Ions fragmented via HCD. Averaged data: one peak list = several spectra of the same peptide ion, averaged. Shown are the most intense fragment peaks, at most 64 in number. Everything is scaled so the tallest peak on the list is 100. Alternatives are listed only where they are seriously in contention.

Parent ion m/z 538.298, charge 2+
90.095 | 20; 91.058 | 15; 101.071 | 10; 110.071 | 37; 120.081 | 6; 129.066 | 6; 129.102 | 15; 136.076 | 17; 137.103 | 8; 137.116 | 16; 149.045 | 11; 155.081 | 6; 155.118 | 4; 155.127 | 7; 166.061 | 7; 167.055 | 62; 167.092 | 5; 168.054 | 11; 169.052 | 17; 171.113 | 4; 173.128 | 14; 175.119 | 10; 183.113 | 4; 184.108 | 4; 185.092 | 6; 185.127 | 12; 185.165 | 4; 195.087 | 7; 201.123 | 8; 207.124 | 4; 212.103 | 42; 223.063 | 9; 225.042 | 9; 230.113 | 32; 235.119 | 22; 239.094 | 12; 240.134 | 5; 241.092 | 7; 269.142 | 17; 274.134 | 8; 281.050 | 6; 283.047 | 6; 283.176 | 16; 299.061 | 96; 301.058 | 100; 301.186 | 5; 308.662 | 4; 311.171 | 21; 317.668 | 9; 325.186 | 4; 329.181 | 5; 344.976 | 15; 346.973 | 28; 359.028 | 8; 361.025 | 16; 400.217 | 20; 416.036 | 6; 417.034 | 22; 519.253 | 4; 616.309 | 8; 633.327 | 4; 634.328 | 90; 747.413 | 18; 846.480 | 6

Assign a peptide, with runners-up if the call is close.
GATVLPHGTGR(+10)
Probability: 99%

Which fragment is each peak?
101.071 a(2)
110.071 H immonium
129.066 b(2)
185.127 y(1)
212.103 b(3)-H2O
230.113 b(3)
269.142 y(5)++
301.186 a(4)
308.662 y(6)-H2O++
311.171 b(4)-H2O
317.668 y(6)++
325.186 y(3)-H2O
329.181 b(4)
400.217 y(4)
634.328 y(6)
747.413 y(7)
846.480 y(8)

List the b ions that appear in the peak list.
b2, b3 and b4.